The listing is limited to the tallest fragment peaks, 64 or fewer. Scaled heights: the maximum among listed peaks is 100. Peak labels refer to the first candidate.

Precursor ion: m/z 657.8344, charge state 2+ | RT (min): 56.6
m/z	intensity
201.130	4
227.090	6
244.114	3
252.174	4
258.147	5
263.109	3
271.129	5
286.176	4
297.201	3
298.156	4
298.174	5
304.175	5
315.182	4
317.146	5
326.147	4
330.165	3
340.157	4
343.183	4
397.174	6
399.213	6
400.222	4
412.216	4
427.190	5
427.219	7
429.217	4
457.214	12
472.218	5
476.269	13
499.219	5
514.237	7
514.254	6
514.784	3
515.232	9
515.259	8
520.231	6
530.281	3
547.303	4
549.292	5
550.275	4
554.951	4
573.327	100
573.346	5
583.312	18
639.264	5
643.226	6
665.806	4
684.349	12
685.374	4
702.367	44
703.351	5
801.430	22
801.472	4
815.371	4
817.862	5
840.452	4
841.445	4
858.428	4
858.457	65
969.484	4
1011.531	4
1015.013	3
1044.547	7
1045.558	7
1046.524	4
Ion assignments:
y4+ 476.269
y5+ 573.327
y6+ 702.367
y7+ 801.430
y8+ 858.457
y9+ 1044.547
b2+ 271.129
b3+ 457.214
b4+ 514.237
y2-H2O+ 258.147
y6-H2O+ 684.349
y8-H2O+ 840.452
y8-NH3+ 841.445
y9-NH3++ 514.254
a3+ 429.217
internal-PSL 298.174
internal-SLE 330.165
internal-EPSL 427.219
internal-WGVE 472.218
y9+ isotope 1045.558
Top hit: [+27.9949]-EIWGVEPSLEK 0.90
Modifications: formylation on the N-terminus; Error: +3.0 ppm; Cleavages seen: 6 of 10; Measured neutral mass: 1313.654 Da; Residues the ladder does not order: E1-I2, S8-K11

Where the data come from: Digestion protease: trypsin. The mass spectrometer was timsTOF Pro.